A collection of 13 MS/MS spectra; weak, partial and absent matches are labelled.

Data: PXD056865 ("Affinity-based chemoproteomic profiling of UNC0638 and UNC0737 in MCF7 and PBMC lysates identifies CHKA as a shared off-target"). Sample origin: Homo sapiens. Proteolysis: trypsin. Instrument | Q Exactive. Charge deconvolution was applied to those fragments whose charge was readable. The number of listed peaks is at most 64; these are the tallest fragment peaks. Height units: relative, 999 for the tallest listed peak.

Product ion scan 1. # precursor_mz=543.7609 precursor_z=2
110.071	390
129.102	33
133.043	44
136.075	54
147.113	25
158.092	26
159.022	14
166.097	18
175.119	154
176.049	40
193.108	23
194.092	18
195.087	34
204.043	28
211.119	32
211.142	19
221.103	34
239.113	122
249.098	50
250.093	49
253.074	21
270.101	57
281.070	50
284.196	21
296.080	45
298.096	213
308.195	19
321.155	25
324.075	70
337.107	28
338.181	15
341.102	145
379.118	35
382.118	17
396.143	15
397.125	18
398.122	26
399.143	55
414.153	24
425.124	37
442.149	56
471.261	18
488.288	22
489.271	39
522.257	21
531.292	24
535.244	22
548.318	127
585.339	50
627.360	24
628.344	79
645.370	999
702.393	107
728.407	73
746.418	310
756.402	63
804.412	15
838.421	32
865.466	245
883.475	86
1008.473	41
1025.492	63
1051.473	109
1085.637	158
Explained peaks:
- 175.119: y1
- 338.181: y5(2+)
- 838.421: y6
- 249.098: b2
- 158.092: y1-17
- 221.103: a2
- 535.244: precursor-17(2+)
- 110.071: imm. H
- 136.075: imm. Y
Putative peptide: [Gln->pyro-Glu]-QHYQMIQR [strong, 90%]
PTMs: cyclisation to pyroglutamate on the N-terminus; Intensity explained: 16%; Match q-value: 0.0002; Protein: Diacylglycerol kinase zeta (DGKZ, Q13574); Residues: 914-921; Protein's organism: Homo sapiens

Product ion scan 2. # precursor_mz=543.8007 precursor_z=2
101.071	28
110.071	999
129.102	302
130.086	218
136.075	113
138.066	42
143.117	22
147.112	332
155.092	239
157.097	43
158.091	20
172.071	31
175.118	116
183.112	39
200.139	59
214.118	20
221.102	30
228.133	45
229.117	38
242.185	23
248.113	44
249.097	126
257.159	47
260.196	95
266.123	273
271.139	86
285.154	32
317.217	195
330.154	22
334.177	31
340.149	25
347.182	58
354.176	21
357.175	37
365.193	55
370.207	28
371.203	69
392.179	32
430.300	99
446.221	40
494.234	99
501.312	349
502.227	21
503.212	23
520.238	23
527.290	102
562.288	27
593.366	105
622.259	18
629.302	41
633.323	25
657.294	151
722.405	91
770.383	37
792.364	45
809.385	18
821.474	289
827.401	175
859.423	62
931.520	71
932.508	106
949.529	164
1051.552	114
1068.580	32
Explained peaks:
- 147.112: y1
- 260.196: y2
- 317.217: y3
- 430.300: y4
- 593.366: y5
- 722.405: y6
- 821.474: y7
- 949.529: y8
- 266.123: b2
- 365.193: b3
- 494.234: b4
- 657.294: b5
- 770.383: b6
- 827.401: b7
- 129.102: y1-18
- 130.086: y1-17
- 242.185: y2-18
- 931.520: y8-18
- 932.508: y8-17
- 248.113: b2-18
- 249.097: b2-17
- 347.182: b3-18
- 809.385: b7-18
- 629.302: a5
- 200.139: int QV-28
- 228.133: int QV
- 229.117: int VE
- 334.177: int YLG
- 357.175: int QVE
- 392.179: int VEY
- 520.238: int QVEY
- 101.071: imm. Q
- 110.071: imm. H
- 136.075: imm. Y
Putative peptide: HQVEYLGLK [very strong, 99%]
PTMs: none; Intensity explained: 72%; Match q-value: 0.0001

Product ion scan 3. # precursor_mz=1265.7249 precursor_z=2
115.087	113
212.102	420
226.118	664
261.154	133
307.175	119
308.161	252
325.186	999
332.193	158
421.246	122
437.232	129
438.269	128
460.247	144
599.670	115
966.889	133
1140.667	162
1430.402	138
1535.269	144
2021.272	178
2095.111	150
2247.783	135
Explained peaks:
- 261.154: y3
- 332.193: y4
- 460.247: y6
- 212.102: b2
- 325.186: b3
- 438.269: b4
- 307.175: b3-18
- 308.161: b3-17
- 421.246: b4-17
Putative peptide: NPLLPSPFGAGGLGLPVVSLLAGAAGGK [weak, 60%]

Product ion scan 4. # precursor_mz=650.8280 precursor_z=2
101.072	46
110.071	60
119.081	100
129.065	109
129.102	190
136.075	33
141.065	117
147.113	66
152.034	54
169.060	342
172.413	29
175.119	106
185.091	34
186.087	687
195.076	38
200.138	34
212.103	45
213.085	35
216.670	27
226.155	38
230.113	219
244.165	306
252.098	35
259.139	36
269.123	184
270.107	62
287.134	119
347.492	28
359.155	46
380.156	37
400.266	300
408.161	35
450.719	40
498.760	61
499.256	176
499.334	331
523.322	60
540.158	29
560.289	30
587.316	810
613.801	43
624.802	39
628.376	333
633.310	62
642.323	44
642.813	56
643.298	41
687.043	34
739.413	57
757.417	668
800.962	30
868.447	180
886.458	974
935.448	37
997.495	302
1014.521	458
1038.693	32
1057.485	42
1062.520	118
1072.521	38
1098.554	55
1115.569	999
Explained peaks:
- 147.113: y1
- 244.165: y2
- 400.266: y3
- 499.334: y4
- 628.376: y5
- 757.417: y6
- 886.458: y7
- 1014.521: y8
- 1115.569: y9
- 186.087: b2
- 287.134: b3
- 1057.485: b9
- 129.102: y1-18
- 226.155: y2-18
- 739.413: y6-18
- 868.447: y7-18
- 997.495: y8-17
- 498.760: y8-18(2+)
- 613.801: y10-17(2+)
- 169.060: b2-17
- 269.123: b3-18
- 270.107: b3-17
- 259.139: a3
- 212.103: int QT-18
- 230.113: int QT
- 359.155: int TQE
- 101.072: imm. Q
Putative peptide: GQTQEEEVRPK [very strong, 99%]
PTMs: none; Intensity explained: 73%; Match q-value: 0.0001; Protein: Protein CASC3 (CASC3, O15234); Residues: 195-205; Protein's organism: Homo sapiens

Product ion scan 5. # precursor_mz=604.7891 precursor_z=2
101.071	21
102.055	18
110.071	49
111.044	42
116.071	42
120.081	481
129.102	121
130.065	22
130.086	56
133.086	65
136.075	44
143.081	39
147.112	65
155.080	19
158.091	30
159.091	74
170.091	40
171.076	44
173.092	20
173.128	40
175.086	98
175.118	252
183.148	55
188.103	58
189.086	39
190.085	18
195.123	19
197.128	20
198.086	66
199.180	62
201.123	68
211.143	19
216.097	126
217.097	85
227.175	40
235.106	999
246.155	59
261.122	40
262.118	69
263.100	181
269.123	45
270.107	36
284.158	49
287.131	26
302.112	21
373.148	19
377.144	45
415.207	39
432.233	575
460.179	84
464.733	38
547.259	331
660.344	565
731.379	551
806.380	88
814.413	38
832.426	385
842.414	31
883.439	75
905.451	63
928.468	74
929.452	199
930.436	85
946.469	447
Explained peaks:
- 175.118: y1
- 246.155: y2
- 432.233: y3
- 547.259: y4
- 660.344: y5
- 731.379: y6
- 832.426: y7
- 946.469: y8
- 263.100: b2
- 377.144: b3
- 158.091: y1-17
- 415.207: y3-17
- 814.413: y7-18
- 464.733: y8-18(2+)
- 460.179: b4-18
- 235.106: a2
- 155.080: int TA-18
- 173.092: int TA
- 188.103: int NT-28
- 198.086: int NT-18
- 216.097: int NT
- 262.118: int FN
- 302.112: int DW
- 373.148: int DWA
- 120.081: imm. F
- 159.091: imm. W
Putative peptide: DFNTALDWAR [very strong, 99%]
PTMs: none; Intensity explained: 73%; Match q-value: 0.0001; Protein: Sterile alpha motif domain-containing protein 9-like (SAMD9L, Q8IVG5); Residues: 1098-1107; Protein's organism: Homo sapiens

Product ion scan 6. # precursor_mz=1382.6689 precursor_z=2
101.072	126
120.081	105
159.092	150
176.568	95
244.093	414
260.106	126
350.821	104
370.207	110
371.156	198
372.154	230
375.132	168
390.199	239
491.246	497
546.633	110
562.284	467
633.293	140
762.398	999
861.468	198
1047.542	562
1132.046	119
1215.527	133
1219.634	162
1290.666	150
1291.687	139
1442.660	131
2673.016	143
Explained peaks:
- 390.199: y4
- 491.246: y5
- 562.284: y6
- 762.398: y8
- 861.468: y9
- 1047.542: y10
- 1219.634: y12
- 1290.666: y13
- 260.106: b2
- 375.132: b3
- 1215.527: b11-18
- 244.093: int QD
- 101.072: imm. Q
- 159.092: imm. W
Putative peptide: MQDLDEDATLTQLATAWVSLATGGEK [strong, 90%]
PTMs: none; Intensity explained: 73%; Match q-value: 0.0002; Protein: Coatomer subunit epsilon (COPE, O14579); Residues: 172-197; Protein's organism: Homo sapiens

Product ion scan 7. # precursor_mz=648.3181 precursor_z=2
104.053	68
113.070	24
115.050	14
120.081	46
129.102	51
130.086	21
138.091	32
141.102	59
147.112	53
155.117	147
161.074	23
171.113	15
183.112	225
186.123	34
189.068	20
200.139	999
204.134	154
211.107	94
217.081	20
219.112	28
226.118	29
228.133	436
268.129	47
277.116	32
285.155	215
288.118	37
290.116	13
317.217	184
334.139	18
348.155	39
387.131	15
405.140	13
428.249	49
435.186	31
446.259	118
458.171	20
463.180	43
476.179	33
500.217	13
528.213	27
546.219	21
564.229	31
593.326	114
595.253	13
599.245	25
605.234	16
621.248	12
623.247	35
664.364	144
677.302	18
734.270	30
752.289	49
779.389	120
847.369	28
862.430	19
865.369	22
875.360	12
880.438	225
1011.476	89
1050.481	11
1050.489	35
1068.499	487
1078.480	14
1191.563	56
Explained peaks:
- 147.112: y1
- 204.134: y2
- 317.217: y3
- 446.259: y4
- 593.326: y5
- 664.364: y6
- 779.389: y7
- 880.438: y8
- 1011.476: y9
- 1068.499: y10
- 228.133: b2
- 285.155: b3
- 129.102: y1-18
- 130.086: y1-17
- 186.123: y2-18
- 428.249: y4-18
- 862.430: y8-18
- 1050.489: y10-18
- 211.107: b2-17
- 268.129: b3-17
- 500.217: b5-17
- 200.139: a2
- 161.074: int GM-28
- 171.113: int LG
- 189.068: int GM
- 217.081: int TD
- 219.112: int AF
- 277.116: int FE
- 288.118: int TDA
- 290.116: int GMT
- 334.139: int DAF
- 348.155: int AFE
- 405.140: int GMTD
- 435.186: int TDAF
- 463.180: int DAFE
- 104.053: imm. M
- 120.081: imm. F
Putative peptide: NLGMTDAFELGK [very strong, 99%]
PTMs: none; Intensity explained: 80%; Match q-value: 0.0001; Protein: Serpin B6 (SERPINB6, P35237); Residues: 288-299; Protein's organism: Homo sapiens

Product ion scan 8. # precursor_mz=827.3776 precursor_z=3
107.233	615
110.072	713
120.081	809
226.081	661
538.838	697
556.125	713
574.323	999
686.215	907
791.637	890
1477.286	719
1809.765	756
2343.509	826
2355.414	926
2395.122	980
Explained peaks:
- 574.323: y4
- 1809.765: b15
- 110.072: imm. H
Putative peptide: SDYC[Carbamidomethyl]LPVADYNYNPHPRGWR [weak, 60%]

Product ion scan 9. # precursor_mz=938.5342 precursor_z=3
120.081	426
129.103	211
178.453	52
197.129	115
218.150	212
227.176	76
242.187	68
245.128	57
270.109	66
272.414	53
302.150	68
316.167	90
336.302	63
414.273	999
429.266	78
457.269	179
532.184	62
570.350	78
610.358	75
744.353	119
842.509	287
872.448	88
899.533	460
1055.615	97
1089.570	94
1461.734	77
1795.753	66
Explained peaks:
- 218.150: y2
- 414.273: y4
- 842.509: y8
- 899.533: y9
- 1055.615: y11
- 457.269: b4
- 570.350: b5
- 129.103: y1-18
- 197.129: b2-18
- 227.176: int LL
- 242.187: int LK
- 245.128: int PF
- 270.109: int PGD
- 302.150: int GPF
- 316.167: int PFA
- 120.081: imm. F
Putative peptide: ITELLKPGDVLFDVFAGVGPFAIPVAK [strong, 90%]
PTMs: none; Intensity explained: 81%; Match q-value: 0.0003; Protein: tRNA (guanine(37)-N(1))-methyltransferase (TRMT5, Q32P41); Residues: 292-318; Protein's organism: Homo sapiens

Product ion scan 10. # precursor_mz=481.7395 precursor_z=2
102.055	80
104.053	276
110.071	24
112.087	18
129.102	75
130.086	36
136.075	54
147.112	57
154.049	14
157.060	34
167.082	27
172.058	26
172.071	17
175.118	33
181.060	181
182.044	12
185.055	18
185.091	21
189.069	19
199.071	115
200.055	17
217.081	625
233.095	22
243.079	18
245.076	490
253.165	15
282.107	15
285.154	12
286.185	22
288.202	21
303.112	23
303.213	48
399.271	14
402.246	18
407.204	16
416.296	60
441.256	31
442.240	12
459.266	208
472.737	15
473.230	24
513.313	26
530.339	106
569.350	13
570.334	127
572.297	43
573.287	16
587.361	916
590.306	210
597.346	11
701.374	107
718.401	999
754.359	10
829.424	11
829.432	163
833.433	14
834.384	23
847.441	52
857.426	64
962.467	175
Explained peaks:
- 147.112: y1
- 303.213: y2
- 416.296: y3
- 530.339: y4
- 587.361: y5
- 718.401: y6
- 847.441: y7
- 245.076: b2
- 129.102: y1-18
- 130.086: y1-17
- 286.185: y2-17
- 399.271: y3-17
- 513.313: y4-17
- 570.334: y5-17
- 701.374: y6-17
- 829.432: y7-18
- 217.081: a2
- 472.737: precursor-18(2+)
- 473.230: precursor-17(2+)
- 962.467: precursor
- 172.071: int GN
- 189.069: int MG
- 285.154: int GNL
- 303.112: int MGN
- 441.256: int GNLR
- 102.055: imm. E
- 104.053: imm. M
- 112.087: imm. R-17
Putative peptide: DEMGNLRK [very strong, 99%]
PTMs: none; Intensity explained: 77%; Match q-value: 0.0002; Protein: Choline/ethanolamine kinase (CHKB, Q9Y259); Residues: 220-227; Protein's organism: Homo sapiens

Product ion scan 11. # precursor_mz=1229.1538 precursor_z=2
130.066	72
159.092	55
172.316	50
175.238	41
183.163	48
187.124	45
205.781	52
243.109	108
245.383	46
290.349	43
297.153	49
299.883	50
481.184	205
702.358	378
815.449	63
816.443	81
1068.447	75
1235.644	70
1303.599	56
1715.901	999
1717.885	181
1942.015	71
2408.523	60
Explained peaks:
- 702.358: y6
- 815.449: y7
- 1235.644: y11
- 1715.901: y16
- 243.109: b2
- 297.153: int PAQ
- 159.092: imm. W
Putative peptide: QNWSLLPAQAIYASVLPGELMR [weak, 60%]

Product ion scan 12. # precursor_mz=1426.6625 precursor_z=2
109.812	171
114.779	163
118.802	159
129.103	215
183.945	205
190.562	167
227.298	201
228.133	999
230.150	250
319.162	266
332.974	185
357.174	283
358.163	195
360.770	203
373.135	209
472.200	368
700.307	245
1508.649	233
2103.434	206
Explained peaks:
- 319.162: y3
- 228.133: b2
- 357.174: b3
- 472.200: b4
- 700.307: b6
- 230.150: int TK
- 373.135: int QED
Putative peptide: VQEDIDINTDDELDAYIEDLITKGD [weak, 60%]

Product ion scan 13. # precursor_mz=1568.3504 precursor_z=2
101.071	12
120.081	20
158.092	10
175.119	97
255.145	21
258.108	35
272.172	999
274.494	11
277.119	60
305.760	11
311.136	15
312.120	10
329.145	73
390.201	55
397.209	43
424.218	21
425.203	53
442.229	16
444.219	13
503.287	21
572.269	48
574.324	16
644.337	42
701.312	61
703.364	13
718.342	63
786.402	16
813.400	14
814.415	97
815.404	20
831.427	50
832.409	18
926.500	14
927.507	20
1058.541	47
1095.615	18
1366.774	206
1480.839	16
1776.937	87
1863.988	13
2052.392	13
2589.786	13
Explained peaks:
- 175.119: y1
- 272.172: y2
- 444.219: y4
- 644.337: y6
- 1366.774: y14
- 258.108: b2
- 329.145: b3
- 442.229: b4
- 718.342: b6
- 831.427: b7
- 1058.541: b10
- 158.092: y1-17
- 255.145: y2-17
- 311.136: b3-18
- 312.120: b3-17
- 424.218: b4-18
- 425.203: b4-17
- 572.269: b5-17
- 701.312: b6-17
- 926.500: b8-18
- 101.071: a1
- 277.119: int FE
- 390.201: int IFE
- 503.287: int IFEL
- 120.081: imm. F
Putative peptide: QEAIFELLGGITSPAEIPAGTILGLTVGDPR [strong, 90%]
PTMs: none; Intensity explained: 82%; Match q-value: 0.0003; Protein: Ribonucleases P/MRP protein subunit POP1 (POP1, Q99575); Residues: 483-513; Protein's organism: Homo sapiens